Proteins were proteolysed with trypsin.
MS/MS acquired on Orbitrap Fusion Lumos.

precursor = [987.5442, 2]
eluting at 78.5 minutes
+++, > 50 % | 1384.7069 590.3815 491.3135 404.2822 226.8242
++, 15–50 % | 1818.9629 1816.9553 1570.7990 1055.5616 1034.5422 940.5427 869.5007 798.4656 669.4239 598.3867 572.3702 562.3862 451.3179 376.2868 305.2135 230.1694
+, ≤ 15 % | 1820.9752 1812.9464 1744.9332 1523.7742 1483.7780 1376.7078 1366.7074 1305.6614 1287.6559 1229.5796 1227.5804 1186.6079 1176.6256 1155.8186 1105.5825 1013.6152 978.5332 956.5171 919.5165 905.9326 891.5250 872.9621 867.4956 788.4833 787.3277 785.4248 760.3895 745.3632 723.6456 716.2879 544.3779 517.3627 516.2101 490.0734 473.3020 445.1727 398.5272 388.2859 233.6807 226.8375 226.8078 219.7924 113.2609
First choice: [+304.2071]-VSVPTMDAAEAFK[+304.2071], confident
PTMs: a TMTpro tag on the N-terminus and a TMTpro tag on K13
Formula: C76[13C]14H146N16[15N]4O26S
Monoisotopic mass: 1973.0789 Da
Intensity explained: 71%
Bonds covered: 12 of 12
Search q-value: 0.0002
Observed mass: 1973.074 Da
Peak annotations: 451.3179 [y1 +K[+304.2071]], 598.3867 [y2 +F], 669.4239 [y3 +A], 798.4656 [y4 +E], 869.5007 [y5 +A], 940.5427 [y6 +A], 1055.5616 [y7 +D], 1186.6079 [y8 +M], 1287.6559 [y9 +T], 1384.7069 [y10 +P], 1483.7780 [y11 +V], 1570.7990 [y12 +S], 404.2822 [b1 +[+304.2071]-V], 491.3135 [b2 +S], 590.3815 [b3 +V], 788.4833 [b5 +PT], 919.5165 [b6 +M], 1034.5422 [b7 +D], 1105.5825 [b8 +A], 1176.6256 [b9 +A], 1305.6614 [b10 +E], 1376.7078 [b11 +A], 1523.7742 [b12 +F], 1366.7074 [y10-H2O], 473.3020 [b2-H2O], 572.3702 [b3-H2O], 376.2868 [a1], 562.3862 [a3], 891.5250 [a6], 978.5332 [precursor-H2O++], 445.1727 [int PTMD], 516.2101 [int PTMDA], 305.2135 [cleaved tag]